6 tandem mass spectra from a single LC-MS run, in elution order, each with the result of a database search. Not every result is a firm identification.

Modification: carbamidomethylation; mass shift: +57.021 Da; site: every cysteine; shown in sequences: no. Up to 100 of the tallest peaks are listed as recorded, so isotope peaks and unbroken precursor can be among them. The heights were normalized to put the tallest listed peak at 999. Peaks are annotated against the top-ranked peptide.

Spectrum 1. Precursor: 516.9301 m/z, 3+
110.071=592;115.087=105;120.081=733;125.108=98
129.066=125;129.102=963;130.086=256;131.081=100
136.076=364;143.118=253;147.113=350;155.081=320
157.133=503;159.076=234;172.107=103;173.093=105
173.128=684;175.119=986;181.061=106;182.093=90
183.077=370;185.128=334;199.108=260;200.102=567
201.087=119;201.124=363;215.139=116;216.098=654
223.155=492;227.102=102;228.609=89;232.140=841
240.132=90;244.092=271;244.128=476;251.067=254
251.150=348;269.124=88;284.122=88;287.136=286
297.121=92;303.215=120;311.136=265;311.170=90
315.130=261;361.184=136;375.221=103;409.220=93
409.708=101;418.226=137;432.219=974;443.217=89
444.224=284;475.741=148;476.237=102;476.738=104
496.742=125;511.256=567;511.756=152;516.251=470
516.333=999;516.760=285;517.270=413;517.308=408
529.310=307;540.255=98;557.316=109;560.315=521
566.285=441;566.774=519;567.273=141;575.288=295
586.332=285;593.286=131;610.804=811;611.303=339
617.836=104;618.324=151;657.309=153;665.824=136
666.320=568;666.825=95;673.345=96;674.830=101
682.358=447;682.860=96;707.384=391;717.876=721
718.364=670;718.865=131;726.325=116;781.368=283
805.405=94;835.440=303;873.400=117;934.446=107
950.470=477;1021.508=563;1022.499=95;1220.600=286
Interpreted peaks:
| m/z | ion |
|---|---|
| 175.119 | y1+ +R |
| 232.140 | y2+ +G |
| 361.184 | y3+ +E |
| 432.219 | y4+ +A |
| 560.315 | y5+ +K |
| 707.384 | y6+ +F |
| 835.440 | y7+ +Q |
| 418.226 | y7++ |
| 950.470 | y8+ +D |
| 475.741 | y8++ |
| 1021.508 | y9+ +A |
| 511.256 | y9++ |
| 575.288 | y10++ +Q |
| 1220.600 | y11+ +A |
| 610.804 | y11++ |
| 674.830 | y12++ +Q |
| 201.124 | b2+ +LS |
| 409.220 | y7-H2O++ |
| 409.708 | y7-NH3++ |
| 566.285 | y10-H2O++ |
| 566.774 | y10-NH3++ |
| 665.824 | y12-H2O++ |
| 666.320 | y12-NH3++ |
| 311.170 | b3-H2O+ |
| 173.128 | a2+ |
| 172.107 | internal-QA-CO |
| 173.093 | internal-AE-CO |
| 183.077 | internal-AE-H2O |
| 200.102 | internal-QA |
| 201.087 | internal-AE |
| 216.098 | internal-SQ |
| 244.092 | internal-DQ |
| 269.124 | internal-SQA-H2O |
| 287.136 | internal-SQA |
| 315.130 | internal-QAD |
| 120.081 | imm F |
| 511.756 | y9++ M+1 |
| 567.273 | y10-NH3++ M+1 |
| 611.303 | y11++ M+1 |
| 666.825 | y12-NH3++ M+1 |
Proposed sequence: LSQAQADQFKAEGR, probability 0.99

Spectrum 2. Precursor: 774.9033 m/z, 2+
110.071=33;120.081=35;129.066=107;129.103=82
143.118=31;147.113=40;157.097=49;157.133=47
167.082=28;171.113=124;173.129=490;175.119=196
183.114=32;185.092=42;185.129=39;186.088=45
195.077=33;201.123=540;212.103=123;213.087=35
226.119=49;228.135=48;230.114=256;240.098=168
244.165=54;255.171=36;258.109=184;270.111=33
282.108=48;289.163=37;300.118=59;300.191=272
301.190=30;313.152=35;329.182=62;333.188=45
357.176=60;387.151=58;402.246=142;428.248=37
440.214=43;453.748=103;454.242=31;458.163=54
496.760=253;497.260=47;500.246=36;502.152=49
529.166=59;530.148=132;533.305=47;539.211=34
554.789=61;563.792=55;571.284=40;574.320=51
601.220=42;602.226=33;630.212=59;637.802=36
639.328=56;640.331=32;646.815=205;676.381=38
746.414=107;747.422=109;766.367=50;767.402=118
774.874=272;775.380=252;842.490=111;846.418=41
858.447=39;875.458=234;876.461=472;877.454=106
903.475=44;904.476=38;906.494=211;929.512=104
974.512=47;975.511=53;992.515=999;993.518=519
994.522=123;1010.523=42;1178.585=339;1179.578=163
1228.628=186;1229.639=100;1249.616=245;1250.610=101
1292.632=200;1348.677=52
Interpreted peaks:
| m/z | ion |
|---|---|
| 175.119 | y1+ +R |
| 333.188 | y3+ +SA |
| 533.305 | y5+ +TV |
| 767.402 | y7+ +SF |
| 992.515 | y9+ +PQ |
| 496.760 | y9++ |
| 1178.585 | y11+ +GE |
| 1249.616 | y12+ +A |
| 1348.677 | y13+ +V |
| 201.123 | b2+ +SI |
| 300.191 | b3+ +V |
| 428.248 | b5+ +AG |
| 877.454 | y8-H2O+ |
| 974.512 | y9-H2O+ |
| 183.114 | b2-H2O+ |
| 173.129 | a2+ |
| 129.066 | internal-AG |
| 143.118 | internal-VA-CO |
| 171.113 | internal-VA |
| 226.119 | internal-PQ |
| 228.135 | internal-VAG |
| 240.098 | internal-AGE-H2O |
| 258.109 | internal-AGE |
| 313.152 | internal-PQS |
| 357.176 | internal-VAGE |
| 120.081 | imm F |
| 497.260 | y9++ M+1 |
| 975.511 | y9-H2O+ M+1 |
| 993.518 | y9+ M+1 |
| 994.522 | y9+ M+2 |
| 1179.578 | y11+ M+1 |
| 1250.610 | y12+ M+1 |
Proposed sequence: SIVAGEPQSFTVSAR, probability 0.99

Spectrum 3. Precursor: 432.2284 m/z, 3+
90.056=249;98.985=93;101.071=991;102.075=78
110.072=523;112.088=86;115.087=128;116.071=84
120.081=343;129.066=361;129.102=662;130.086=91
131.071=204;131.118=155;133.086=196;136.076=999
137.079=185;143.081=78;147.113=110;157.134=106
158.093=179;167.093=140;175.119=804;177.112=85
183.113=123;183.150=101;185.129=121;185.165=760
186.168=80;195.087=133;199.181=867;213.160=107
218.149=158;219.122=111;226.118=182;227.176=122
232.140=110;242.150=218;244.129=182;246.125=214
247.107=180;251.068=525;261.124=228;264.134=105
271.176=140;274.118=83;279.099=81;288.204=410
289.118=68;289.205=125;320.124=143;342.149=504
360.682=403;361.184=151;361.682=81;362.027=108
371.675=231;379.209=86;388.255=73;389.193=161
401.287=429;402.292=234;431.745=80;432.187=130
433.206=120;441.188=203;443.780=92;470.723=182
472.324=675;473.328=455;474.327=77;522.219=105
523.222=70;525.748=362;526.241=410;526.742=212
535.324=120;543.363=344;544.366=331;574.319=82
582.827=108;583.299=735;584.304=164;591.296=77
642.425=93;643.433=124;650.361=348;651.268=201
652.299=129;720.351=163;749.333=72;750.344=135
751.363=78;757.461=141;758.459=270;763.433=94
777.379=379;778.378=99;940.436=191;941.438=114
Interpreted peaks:
| m/z | ion |
|---|---|
| 175.119 | y1+ +R |
| 232.140 | y2+ +G |
| 379.209 | y3+ +F |
| 583.299 | y5+ +GF |
| 720.351 | y6+ +H |
| 360.682 | y6++ |
| 777.379 | y7+ +G |
| 389.193 | y7++ |
| 940.436 | y8+ +Y |
| 470.723 | y8++ |
| 591.296 | y10++ +LQ |
| 227.176 | b2+ +LL |
| 158.093 | y1-NH3+ |
| 526.241 | y9-NH3++ |
| 199.181 | a2+ |
| 101.071 | imm Q |
| 110.072 | imm H |
| 112.088 | imm R-NH3 |
| 120.081 | imm F |
| 136.076 | imm Y |
| 102.075 | imm Q M+1 |
| 137.079 | imm Y M+1 |
| 361.184 | y6++ M+1 |
| 361.682 | y6++ M+2 |
| 526.742 | y9-NH3++ M+1 |
| 584.304 | y5+ M+1 |
| 778.378 | y7+ M+1 |
| 941.438 | y8+ M+1 |
Proposed sequence: LLQYGHGFFGR, probability 0.99

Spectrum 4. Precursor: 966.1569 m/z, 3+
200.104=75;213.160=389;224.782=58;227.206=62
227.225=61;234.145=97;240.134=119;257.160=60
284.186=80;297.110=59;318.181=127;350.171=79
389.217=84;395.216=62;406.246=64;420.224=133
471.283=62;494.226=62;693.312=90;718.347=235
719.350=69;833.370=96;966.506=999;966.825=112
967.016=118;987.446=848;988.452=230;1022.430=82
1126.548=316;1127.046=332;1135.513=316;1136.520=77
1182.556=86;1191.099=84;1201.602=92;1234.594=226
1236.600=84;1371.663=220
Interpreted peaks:
| m/z | ion |
|---|---|
| 234.145 | y2+ +SK |
| 420.224 | y3+ +W |
| 693.312 | y6+ +SGE |
| 1022.430 | y9+ +DVD |
| 1135.513 | y10+ +I |
| 1234.594 | y11+ +V |
| 1371.663 | y12+ +H |
| 1126.548 | y21++ |
| 318.181 | b3+ +VAF |
| 389.217 | b4+ +A |
| 1127.046 | y21++ M+1 |
| 1136.520 | y10+ M+1 |
Proposed sequence: VAFAQKPNAADEAVLHVIDVDSGEWSK, probability 0.90

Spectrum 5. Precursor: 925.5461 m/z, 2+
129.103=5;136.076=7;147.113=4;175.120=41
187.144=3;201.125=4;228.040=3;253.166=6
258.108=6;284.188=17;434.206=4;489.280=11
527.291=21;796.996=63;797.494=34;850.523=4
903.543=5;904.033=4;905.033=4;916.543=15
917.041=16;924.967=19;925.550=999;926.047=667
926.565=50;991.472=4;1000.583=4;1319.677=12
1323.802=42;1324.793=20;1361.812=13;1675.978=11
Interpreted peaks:
| m/z | ion |
|---|---|
| 175.120 | y1+ +R |
| 489.280 | y4+ +NTV |
| 1000.583 | y9+ |
| 1323.802 | y12+ +PLI |
| 796.996 | y14++ +LR |
| 258.108 | b3+ +AGE |
| 527.291 | b5+ +LR |
| 850.523 | b8+ +PLI |
| 1361.812 | b13+ |
| 1675.978 | b16+ +NTV |
| 916.543 | precursor-H2O++ |
| 925.550 | precursor++ |
| 201.125 | internal-TV |
| 797.494 | y14++ M+1 |
| 917.041 | precursor-H2O++ M+1 |
| 926.047 | precursor++ M+1 |
Proposed sequence: AGELRPLIIVGIENTVR, probability 0.65 or AGELRPLILVGIENTVR, probability 0.25

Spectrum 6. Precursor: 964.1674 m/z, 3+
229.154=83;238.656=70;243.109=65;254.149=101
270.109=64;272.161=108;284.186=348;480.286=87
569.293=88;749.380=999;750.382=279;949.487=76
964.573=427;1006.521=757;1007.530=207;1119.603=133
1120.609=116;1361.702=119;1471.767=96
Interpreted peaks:
| m/z | ion |
|---|---|
| 480.286 | y4+ |
| 749.380 | y7+ +PGD |
| 949.487 | y9+ +SL |
| 1006.521 | y10+ +G |
| 1119.603 | y11+ +L |
| 1361.702 | y13+ +NQ |
| 272.161 | b3+ +GLT |
| 254.149 | b3-H2O+ |
| 569.293 | b6-H2O+ |
| 243.109 | internal-NQ |
| 270.109 | internal-PGD |
| 750.382 | y7+ M+1 |
| 1007.530 | y10+ M+1 |
| 1120.609 | y11+ M+1 |
Proposed sequence: GLTVTDVATSPISMGVNQLGSLPGDSVFK, probability 0.90

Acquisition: The sample was prepared from Myxococcus xanthus DK 1622. Sample conditions: strain: DK1622 derivative. Digestion: trypsin. Measurements were performed with Q Exactive as the instrument.